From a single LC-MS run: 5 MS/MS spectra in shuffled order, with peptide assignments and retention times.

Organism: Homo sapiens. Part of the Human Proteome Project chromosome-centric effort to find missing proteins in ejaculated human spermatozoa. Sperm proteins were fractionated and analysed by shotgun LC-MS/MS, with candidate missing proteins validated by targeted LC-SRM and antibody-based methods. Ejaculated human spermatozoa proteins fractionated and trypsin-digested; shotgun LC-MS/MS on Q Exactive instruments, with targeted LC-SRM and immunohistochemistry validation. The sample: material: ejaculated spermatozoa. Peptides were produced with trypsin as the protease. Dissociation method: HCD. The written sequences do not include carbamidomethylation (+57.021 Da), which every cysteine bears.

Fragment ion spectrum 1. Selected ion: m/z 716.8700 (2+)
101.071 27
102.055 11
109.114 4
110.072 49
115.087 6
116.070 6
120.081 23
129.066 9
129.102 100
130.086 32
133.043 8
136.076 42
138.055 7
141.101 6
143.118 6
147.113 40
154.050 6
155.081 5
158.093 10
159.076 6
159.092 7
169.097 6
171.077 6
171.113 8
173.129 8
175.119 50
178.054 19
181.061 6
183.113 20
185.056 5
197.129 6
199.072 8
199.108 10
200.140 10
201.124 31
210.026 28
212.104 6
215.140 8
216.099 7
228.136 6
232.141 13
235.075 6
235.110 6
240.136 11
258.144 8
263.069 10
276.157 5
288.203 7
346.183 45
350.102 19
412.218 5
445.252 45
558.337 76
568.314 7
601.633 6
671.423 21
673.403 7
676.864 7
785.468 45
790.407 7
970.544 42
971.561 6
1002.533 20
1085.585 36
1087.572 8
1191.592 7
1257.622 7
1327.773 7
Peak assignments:
- y5, 558.337
- y1, 175.119
- y3, 346.183
- y7, 785.468
- y4, 445.252
- y9, 970.544
- b2, 201.124
- imm(Q), 101.071
- y6, 671.423
- b2-H2O, 183.113
- int. SM(ox)D, 350.102
- y2, 232.141
- y1-NH3, 158.093
- a2, 173.129
Top hit: ISM(ox)DGQNILVNGR
P(correct): 0.90
tR = 26.9 min

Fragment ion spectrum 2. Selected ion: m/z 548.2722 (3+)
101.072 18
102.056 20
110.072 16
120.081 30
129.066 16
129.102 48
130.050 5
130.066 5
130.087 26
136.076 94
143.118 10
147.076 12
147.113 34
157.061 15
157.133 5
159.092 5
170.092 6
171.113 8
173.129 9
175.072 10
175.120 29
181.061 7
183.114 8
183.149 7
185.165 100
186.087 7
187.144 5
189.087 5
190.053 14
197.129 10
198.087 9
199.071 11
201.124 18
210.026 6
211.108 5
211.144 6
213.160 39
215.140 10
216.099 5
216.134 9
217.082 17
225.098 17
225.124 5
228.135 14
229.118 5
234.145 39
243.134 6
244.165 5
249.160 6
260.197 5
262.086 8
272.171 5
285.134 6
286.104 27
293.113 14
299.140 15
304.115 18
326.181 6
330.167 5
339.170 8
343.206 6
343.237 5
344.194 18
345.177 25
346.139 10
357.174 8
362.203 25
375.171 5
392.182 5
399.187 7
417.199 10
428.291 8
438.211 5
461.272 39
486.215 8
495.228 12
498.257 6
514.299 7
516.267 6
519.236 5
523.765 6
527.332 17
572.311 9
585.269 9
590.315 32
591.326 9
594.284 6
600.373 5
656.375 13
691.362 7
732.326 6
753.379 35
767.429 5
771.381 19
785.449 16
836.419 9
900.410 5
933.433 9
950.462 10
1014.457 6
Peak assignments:
- a2, 185.165
- imm(Y), 136.076
- y1-H2O, 129.102
- y4, 461.272
- y2, 234.145
- b2, 213.160
- y6, 753.379
- y1, 147.113
- y5, 590.315
- int. SSE-H2O, 286.104
- y1-NH3, 130.087
- y3, 362.203
- y3-NH3, 345.177
- imm(E), 102.056
- imm(Q), 101.072
- y3-H2O, 344.194
- int. SSE, 304.115
- y8-CH4SO, 950.462
- int. LSSE, 417.199
- y2-H2O, 216.134
- y7-CH4SO, 836.419
- int. ELN, 357.174
- b5, 516.267
- y8, 1014.457
- b5-H2O, 498.257
- y7, 900.410
- int. YEV, 392.182
- int. SEL, 330.167
- int. LNM(ox), 375.171
Top hit: VLSSELNM(ox)YEVQSK
P(correct): 0.99
tR = 31.6 min

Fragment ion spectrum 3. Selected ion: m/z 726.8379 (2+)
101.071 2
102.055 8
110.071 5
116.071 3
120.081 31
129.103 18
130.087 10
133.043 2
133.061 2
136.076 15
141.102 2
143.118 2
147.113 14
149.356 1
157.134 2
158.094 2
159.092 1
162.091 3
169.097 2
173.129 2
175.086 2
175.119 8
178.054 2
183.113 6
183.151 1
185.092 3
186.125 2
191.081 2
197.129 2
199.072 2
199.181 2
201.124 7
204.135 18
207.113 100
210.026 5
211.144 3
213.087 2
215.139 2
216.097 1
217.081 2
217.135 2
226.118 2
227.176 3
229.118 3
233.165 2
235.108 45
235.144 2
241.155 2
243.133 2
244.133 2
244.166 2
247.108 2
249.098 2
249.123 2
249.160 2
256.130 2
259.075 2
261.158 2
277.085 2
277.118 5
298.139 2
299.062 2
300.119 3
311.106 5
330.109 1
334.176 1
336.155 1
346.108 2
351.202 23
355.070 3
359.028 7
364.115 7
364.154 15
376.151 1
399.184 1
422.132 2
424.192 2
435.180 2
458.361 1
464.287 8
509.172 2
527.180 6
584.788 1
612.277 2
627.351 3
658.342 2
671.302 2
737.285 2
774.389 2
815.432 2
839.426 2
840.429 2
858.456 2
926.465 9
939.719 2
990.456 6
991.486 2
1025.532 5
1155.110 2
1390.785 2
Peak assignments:
- a2, 207.113
- b2, 235.108
- imm(F), 120.081
- y3, 351.202
- y1-H2O, 129.103
- y2, 204.135
- imm(Y), 136.076
- b3, 364.154
- y1, 147.113
- y1-NH3, 130.087
- y8-CH4SO, 926.465
- y4, 464.287
- imm(E), 102.055
- int. EV-CO, 201.124
- int. SEM(ox), 364.115
- int. SEM(ox)Y, 527.180
- y8, 990.456
- int. FE, 277.118
- int. M(ox)Y, 311.106
- y9-CH4SO, 1025.532
- int. EV, 229.118
- y5, 627.351
- y6, 774.389
- int. EM(ox), 277.085
- int. IF-CO, 233.165
- y2-H2O, 186.125
- int. FE-CO, 249.123
- int. M(ox)YI, 424.192
- int. IF, 261.158
- int. EM(ox)-H2O, 259.075
- y7-CH4SO, 839.426
- int. SE-H2O, 199.072
- int. SE, 217.081
- int. SEM(ox)-H2O, 346.108
- y3-NH3, 334.176
- a3, 336.155
Top hit: SFEVSEM(ox)YIFGK
P(correct): 0.99
tR = 44.0 min

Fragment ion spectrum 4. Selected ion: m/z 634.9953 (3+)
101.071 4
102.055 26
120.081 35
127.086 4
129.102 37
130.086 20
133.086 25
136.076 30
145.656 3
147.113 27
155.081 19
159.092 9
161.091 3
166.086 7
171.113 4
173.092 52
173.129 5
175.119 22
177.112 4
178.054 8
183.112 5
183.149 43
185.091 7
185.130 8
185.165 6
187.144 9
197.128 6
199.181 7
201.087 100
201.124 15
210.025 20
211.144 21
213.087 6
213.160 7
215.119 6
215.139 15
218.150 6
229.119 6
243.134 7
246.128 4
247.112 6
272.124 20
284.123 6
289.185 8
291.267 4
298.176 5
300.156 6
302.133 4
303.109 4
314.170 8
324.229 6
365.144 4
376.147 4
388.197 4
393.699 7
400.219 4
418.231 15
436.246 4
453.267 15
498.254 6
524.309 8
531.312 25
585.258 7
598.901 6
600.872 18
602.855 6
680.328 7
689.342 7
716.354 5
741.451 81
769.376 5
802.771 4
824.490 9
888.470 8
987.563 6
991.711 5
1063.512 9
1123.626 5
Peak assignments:
- b2, 201.087
- y7, 741.451
- a2, 173.092
- y1-H2O, 129.102
- y1, 147.113
- imm(E), 102.055
- y5, 531.312
- y1-NH3, 130.086
- b3, 272.124
- y4, 418.231
- y2-NH3, 201.124
- y8-CH4SO, 824.490
- int. LAE, 314.170
- y3, 289.185
- int. PILEA, 524.309
- b6-H2O, 585.258
- int. PIL, 324.229
- int. AET-H2O, 284.123
- int. AEV, 300.156
- y9, 987.563
- y2, 218.150
- b7, 716.354
- b8-H2O, 769.376
- int. AET, 302.133
- y4-H2O, 400.219
Top hit: AEAETTLAEVM(ox)PILEAAK
P(correct): 0.99
tR = 47.3 min

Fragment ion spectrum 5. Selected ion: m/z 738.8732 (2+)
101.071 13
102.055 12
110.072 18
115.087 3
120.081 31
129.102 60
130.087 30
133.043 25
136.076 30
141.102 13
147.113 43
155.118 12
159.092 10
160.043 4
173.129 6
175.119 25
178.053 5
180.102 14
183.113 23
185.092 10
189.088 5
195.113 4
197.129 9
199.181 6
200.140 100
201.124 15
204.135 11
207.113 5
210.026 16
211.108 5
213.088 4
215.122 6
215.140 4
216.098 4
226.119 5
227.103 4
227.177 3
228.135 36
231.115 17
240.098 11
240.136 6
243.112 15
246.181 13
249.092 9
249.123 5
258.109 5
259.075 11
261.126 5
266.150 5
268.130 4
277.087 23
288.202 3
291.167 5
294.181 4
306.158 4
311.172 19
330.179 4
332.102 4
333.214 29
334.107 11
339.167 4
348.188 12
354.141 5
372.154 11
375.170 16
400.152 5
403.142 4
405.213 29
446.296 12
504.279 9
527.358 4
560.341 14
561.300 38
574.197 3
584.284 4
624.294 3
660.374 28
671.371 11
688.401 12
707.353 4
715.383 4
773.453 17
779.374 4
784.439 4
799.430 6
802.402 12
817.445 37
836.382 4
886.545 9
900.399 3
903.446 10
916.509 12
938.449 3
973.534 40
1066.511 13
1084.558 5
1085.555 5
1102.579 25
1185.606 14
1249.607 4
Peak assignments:
- a2, 200.140
- y1-H2O, 129.102
- y1, 147.113
- y9, 973.534
- y7, 817.445
- b2, 228.135
- y1-NH3, 130.087
- y3, 333.214
- y10, 1102.579
- b3-CH4SO, 311.172
- b3, 375.170
- y5, 560.341
- y11-CH4SO, 1185.606
- y2, 246.181
- imm(Q), 101.071
- y6, 688.401
- y4, 446.296
- y8, 916.509
- imm(E), 102.055
- int. M(ox)EG, 334.107
- y6-NH3, 671.371
- int. EQN, 372.154
- y7-H2O, 799.430
- b2-NH3, 211.108
- int. EQN-H2O, 354.141
- y10-NH3, 1085.555
- y10-H2O, 1084.558
- y11, 1249.607
Top hit: NLM(ox)EGVEQNLSVK
P(correct): 0.99
Likely also present: TSCGNALLVGVGGSGK/2 at m/z 738.88, with b2 189.088, y2 204.135, y3 291.167, y4 348.188, y6 504.279, y7 561.300, y9 773.453
tR = 30.9 min